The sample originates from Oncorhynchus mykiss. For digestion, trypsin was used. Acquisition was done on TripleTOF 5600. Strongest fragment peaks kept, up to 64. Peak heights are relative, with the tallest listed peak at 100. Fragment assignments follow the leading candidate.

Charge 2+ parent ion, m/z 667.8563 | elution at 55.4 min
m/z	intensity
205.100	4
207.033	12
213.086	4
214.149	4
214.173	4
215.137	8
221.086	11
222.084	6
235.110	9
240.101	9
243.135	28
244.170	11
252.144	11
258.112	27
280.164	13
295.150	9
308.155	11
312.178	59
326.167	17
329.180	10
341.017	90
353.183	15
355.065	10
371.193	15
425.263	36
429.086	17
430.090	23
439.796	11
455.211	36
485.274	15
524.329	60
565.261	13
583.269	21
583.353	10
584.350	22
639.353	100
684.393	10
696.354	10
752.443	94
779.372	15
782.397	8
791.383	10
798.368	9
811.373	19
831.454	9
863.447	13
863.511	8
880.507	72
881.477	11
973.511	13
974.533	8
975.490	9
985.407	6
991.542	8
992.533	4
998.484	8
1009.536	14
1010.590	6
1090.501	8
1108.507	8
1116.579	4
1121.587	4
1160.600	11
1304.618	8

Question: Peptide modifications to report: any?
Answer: Yes: cyclisation to pyroglutamate on the N-terminus.

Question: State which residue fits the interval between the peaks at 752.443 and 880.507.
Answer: Spacing 128.064 -> glutamine (Q), residue mass 128.059.

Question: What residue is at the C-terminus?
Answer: R, arginine.

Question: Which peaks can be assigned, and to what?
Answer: 312.178 y2 +HR | 425.263 y3 +I | 524.329 y4 +V | 639.353 y5 +D | 752.443 y6 +I | 880.507 y7 +Q | 1009.536 y8 +E | 213.086 b2 +[-17.0265]-QT | 326.167 b3 +L | 455.211 b4 +E | 583.269 b5 +Q | 696.354 b6 +I | 811.373 b7 +D | 1160.600 b10 +VIH | 295.150 y2-17 | 991.542 y8-18 | 992.533 y8-17 | 308.155 b3-18 | 565.261 b5-18 | 215.137 int TL | 243.135 int LE | 353.183 int LEQ-18 | 371.193 int LEQ

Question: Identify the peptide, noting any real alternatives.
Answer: [-17.0265]-QTLEQIDVIHR
Assignment confidence: firm, 99%

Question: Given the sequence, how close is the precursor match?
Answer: The m/z calculates to 667.8568, so the error is -0.7 ppm.

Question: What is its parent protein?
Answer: Dipeptidase (A0A8C7S8J5), residues 103 to 113; number of other genes with the same peptide: 3.